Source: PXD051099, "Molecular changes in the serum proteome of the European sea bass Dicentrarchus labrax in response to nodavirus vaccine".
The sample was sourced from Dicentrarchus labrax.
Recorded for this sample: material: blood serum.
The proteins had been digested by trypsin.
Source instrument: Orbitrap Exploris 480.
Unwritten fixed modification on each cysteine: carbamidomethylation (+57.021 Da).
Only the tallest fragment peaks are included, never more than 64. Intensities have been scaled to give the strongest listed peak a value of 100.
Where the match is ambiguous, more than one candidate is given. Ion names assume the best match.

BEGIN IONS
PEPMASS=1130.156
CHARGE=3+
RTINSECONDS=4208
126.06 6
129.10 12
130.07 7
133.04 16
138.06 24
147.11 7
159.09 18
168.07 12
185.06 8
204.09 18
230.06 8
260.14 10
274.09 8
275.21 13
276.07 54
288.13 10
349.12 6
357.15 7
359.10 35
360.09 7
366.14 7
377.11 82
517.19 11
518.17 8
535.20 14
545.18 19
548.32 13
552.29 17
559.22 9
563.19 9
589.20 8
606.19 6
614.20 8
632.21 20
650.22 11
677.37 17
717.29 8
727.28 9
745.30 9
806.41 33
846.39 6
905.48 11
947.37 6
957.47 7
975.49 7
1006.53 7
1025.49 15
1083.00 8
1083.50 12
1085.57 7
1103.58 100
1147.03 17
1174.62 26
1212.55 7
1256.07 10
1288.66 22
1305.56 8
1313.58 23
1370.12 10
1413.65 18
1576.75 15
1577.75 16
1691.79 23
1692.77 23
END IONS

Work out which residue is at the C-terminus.
The residue is lysine (K).

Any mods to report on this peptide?
Yes, deamidation on N7.

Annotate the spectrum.
* 147.11 = y1
* 275.21 = y2
* 548.32 = y4
* 677.37 = y5
* 806.41 = y6
* 905.48 = y7
* 1006.53 = y8
* 1103.58 = y9
* 552.29 = y9^2
* 1174.62 = y10
* 1288.66 = y11
* 1576.75 = y13
* 1691.79 = y14
* 846.39 = y14^2
* 1025.49 = y18^2
* 1083.00 = y19^2
* 1147.03 = y21^2
* 1212.55 = y22^2
* 1256.07 = y23^2
* 1313.58 = y24^2
* 1370.12 = y25^2
* 1413.65 = y26^2
* 276.07 = b2
* 377.11 = b3
* 563.19 = b4
* 650.22 = b5
* 129.10 = y1-H2O
* 1085.57 = y9-H2O
* 359.10 = b3-H2O
* 545.18 = b4-H2O
* 632.21 = b5-H2O
* 745.30 = b6-H2O
* 947.37 = b8-H2O
* 133.04 = a1
* 349.12 = a3
* 535.20 = a4
* 260.14 = internal-TW-CO
* 288.13 = internal-TW
* 159.09 = imm W
* 1083.50 = y19^2 isotope
* 1577.75 = y13 isotope

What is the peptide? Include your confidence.
CDTWSIN(deam)SMGADGTTVDCQNAPTVEECLKK - 95%

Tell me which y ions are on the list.
y1, y2, y4, y5, y6, y7, y8, y9, y10, y11, y13, y14, y18, y19, y21, y22, y23, y24, y25 and y26.

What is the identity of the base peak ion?
What appears at m/z 1103.58 is y9, namely the last 9 residues (PTVEECLKK), charge 1+.

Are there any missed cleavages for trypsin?
missed=1; after K29.